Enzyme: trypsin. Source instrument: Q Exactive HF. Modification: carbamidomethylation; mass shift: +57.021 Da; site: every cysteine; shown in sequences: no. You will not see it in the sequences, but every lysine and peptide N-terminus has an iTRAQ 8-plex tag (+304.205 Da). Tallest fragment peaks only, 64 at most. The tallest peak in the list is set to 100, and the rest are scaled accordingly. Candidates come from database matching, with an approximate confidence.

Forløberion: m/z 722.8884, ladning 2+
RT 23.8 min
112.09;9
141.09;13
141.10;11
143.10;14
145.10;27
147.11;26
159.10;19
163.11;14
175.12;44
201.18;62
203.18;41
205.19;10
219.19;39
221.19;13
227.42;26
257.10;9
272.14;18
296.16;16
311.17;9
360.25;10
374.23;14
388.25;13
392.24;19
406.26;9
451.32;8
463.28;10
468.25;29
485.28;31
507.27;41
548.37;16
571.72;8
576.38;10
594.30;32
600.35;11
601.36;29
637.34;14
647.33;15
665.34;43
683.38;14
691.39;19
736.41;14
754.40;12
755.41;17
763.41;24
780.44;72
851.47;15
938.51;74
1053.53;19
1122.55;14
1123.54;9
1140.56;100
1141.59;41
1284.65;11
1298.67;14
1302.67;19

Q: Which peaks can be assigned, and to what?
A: 175.12 y(1) | 485.28 y(4) | 683.38 y(6) | 780.44 y(7) | 851.47 y(8) | 938.51 y(9) | 1053.53 y(10) | 392.24 b(1) | 507.27 b(2) | 594.30 b(3) | 665.34 b(4) | 272.14 y(2)-NH3 | 468.25 y(4)-NH3 | 763.41 y(7)-NH3 | 647.33 b(4)-H2O | 296.16 internal PPT | 311.17 internal PVN | 112.09 imm(R-NH3)

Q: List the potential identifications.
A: SDSAPPTPVNR
Confidence in the match: near certain

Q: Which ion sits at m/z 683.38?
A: For m/z 683.38, the assignment is y(6): the last 6 residues (PTPVNR), charge 1+.

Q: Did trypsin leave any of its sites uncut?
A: There are none.